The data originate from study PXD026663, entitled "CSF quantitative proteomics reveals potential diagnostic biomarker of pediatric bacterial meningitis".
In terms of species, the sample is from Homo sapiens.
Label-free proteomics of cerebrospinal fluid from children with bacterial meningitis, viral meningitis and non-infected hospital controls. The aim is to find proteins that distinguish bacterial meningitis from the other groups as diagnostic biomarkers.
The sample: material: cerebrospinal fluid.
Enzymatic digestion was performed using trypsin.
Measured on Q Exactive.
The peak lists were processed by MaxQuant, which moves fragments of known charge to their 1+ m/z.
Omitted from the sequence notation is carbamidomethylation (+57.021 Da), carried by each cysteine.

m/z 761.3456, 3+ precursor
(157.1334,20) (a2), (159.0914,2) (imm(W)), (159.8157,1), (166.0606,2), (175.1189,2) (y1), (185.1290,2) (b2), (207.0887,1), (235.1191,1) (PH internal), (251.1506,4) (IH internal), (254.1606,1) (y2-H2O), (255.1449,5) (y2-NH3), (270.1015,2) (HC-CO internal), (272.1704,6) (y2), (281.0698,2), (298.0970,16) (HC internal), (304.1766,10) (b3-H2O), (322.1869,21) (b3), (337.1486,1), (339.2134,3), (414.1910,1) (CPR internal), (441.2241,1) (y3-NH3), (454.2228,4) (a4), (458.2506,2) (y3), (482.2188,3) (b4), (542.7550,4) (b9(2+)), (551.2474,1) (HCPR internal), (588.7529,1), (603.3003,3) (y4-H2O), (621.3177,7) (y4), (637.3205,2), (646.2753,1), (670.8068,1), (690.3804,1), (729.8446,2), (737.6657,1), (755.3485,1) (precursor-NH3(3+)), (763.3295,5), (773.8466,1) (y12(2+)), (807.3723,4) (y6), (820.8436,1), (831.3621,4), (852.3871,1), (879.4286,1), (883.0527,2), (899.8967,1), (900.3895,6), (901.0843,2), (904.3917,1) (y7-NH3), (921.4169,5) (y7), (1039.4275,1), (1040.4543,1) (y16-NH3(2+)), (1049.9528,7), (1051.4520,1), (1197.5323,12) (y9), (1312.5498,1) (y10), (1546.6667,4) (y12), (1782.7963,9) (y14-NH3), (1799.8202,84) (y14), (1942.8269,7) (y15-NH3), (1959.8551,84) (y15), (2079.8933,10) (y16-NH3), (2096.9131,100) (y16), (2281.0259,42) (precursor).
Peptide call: AIHCPRPHDFENGEYWPR as its M+1 isotope (confidence 0.85); or AIHCPR(cit)PHDFENGEYWPR (confidence 0.05)
Molecular formula: C102H141N31O28S
Theoretical neutral mass: 2280.0283 Da
Intensity explained: 90%
Protein match: Complement factor B (CFB, P00751)
Residues: 100-117
Protein's organism: Homo sapiens
Measured neutral mass: 2281.015 Da (M+1 peak)
Stretches of unproven order: A1-I2, P5-R6, P7-H8, F10-E11, G13-E14